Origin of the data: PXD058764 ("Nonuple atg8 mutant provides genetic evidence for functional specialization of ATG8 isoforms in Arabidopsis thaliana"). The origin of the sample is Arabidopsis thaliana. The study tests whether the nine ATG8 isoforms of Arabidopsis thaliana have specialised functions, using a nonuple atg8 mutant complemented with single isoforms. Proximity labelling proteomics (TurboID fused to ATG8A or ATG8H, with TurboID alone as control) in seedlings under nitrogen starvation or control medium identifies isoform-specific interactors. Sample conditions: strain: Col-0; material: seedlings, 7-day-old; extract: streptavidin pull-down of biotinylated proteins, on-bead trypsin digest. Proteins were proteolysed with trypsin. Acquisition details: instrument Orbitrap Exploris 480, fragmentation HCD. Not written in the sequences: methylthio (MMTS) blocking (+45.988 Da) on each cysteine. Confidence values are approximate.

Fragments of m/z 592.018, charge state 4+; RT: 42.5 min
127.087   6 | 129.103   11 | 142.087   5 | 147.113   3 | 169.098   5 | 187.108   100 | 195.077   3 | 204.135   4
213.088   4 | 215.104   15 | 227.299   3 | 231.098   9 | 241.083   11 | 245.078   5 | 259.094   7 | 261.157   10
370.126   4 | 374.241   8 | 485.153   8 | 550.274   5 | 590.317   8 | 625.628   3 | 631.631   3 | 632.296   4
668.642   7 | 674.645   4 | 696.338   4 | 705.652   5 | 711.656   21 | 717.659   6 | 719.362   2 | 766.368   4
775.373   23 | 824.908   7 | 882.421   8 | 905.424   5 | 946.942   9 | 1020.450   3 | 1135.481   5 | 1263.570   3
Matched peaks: y1 +K (147.113), y2 +G (204.135), y3 +G (261.157), y4 +L (374.241), y6 +SE (590.317), y7 +E (719.362), y9 +EG (905.424), y10 +D (1020.450), y11 +D (1135.481), y12 +K (1263.570), y12++ (632.296), y13++ +K (696.338), y15++ +GT (775.373), y16++ +V (824.908), y16+++ (550.274), y17++ +D (882.421), y18++ +E (946.942), y18+++ (631.631), y19+++ +E (674.645), y20+++ +E (717.659), b2 +DV (215.104), y1-H2O (129.103), y15-H2O++ (766.368), a2 (187.108), internal EE-CO (231.098), internal EE-H2O (241.083), internal ED (245.078), internal EE (259.094)
Proposed peptide: DVEEEDVGTKKDDEGESELGGK
ID confidence: almost certain
Residues whose order the peaks leave open: D1-V2, G8-T9, E14-G15, S17-E18